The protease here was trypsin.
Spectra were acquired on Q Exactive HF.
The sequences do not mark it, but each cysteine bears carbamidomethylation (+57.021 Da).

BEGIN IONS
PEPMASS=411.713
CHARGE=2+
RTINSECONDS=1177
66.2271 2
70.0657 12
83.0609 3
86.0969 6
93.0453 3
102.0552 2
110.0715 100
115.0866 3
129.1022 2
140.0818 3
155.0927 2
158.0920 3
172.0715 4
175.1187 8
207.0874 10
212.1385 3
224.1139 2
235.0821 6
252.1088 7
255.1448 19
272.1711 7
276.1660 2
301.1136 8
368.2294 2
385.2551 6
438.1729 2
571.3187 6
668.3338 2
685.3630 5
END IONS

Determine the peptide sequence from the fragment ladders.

The precursor's neutral mass is 821.411 Da, given m/z 411.713 and charge 2+.

From the C-terminus, the y series, with water plus one proton (19.018) as its origin:
y1 175.1187: +156.1009 = R
y2 272.1711: +97.0524 = P
y3 385.2551: +113.0840 = L/I
y ion 571.3187: +186.0636 = perhaps W, or A + D, or E + G (order unknown)
y ion 685.3630: +114.0443 = N
Subtract the last y ion from the whole peptide (MH+): 137.06 = H

b series, N-terminal end first, starting from the mass of a proton (1.007):
b2 252.1088: +251.1015 = perhaps H + N (order unknown)
b ion 438.1729: +186.0641 = perhaps W, or A + D, or E + G (order unknown)
Difference between MH+ less water and the last b ion: 366.24 = residues not identified by this step

Partial sequence: HN(186.0641 Da)LPR. Each L may be isoleucine.

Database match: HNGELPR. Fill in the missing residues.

186.0641 Da is GE, whose residues add up to 186.064.
Its calculated mass is 821.414 Da, and the precursor gives 821.411.

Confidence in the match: 99%
What each peak is:
110.0715	immonium H
255.1448	y2-17
70.0657	immonium P
301.1136	NGE internal
175.1187	y1
272.1711	y2
252.1088	b2
235.0821	b2-17
385.2551	y3
86.0969	immonium L/I
571.3187	y5
685.3630	y6
172.0715	NG internal
158.0920	y1-17
102.0552	immonium E
438.1729	b4
224.1139	a2
368.2294	y3-17
668.3338	y6-17